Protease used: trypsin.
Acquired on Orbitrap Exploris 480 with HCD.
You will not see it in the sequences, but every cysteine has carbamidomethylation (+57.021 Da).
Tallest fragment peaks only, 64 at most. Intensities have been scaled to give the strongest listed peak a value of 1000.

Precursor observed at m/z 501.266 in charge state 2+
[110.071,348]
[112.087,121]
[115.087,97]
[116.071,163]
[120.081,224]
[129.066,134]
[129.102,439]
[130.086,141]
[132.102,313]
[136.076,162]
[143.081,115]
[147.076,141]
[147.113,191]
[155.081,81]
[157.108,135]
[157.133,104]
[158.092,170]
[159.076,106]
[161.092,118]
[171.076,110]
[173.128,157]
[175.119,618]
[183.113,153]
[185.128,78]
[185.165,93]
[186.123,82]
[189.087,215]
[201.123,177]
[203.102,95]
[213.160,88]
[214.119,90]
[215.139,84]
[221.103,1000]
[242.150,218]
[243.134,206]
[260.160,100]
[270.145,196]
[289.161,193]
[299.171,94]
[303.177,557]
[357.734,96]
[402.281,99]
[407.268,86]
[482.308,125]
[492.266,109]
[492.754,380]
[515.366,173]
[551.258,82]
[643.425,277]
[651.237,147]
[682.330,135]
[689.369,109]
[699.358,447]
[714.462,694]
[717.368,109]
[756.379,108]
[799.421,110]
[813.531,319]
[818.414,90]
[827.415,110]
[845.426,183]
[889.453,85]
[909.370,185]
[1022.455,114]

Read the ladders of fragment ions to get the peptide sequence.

With m/z 501.266 and charge 2+, the precursor has a neutral mass of 1000.517 Da.

Stepping through the y ions from the C-terminus, beginning from water plus a proton (19.018):
y1 175.119: +156.101 = R
y? 303.177: +128.058 = a gap consistent with Q, or A + G
y? 717.368: +414.191 = a stretch that the mass alone does not identify
y? 845.426: +128.058 = Q
Remainder from the last y ion to MH+: 156.10 = R

From a start of one proton (1.007), the b ions read from the N-terminal end:
b? 699.358: +698.351 = a stretch that the mass alone does not identify
b? 756.379: +57.021 = G
b? 827.415: +71.036 = A
How far from the last b ion to MH+ minus water? 156.10 = R

Together the steps give RQ(414.191 Da)GAR, with each open stretch written as its mass.

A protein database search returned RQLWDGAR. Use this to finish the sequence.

Gap 414.191 -> LWD (414.190)
Whole peptide: calculated 1000.520 Da, measured 1000.517.

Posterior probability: 0.99
Fragment annotation: 175.119 -> y_1 | 303.177 -> y_3 | 699.358 -> b_5 | 492.754 -> precursor-NH3^2 | 845.426 -> y_7 | 158.092 -> y_1-NH3 | 157.108 -> y_1-H2O | 682.330 -> b_5-NH3 | 112.087 -> immonium R-NH3 | 827.415 -> b_7 | 799.421 -> a_7 | 492.266 -> precursor-H2O^2 | 717.368 -> y_6 | 756.379 -> b_6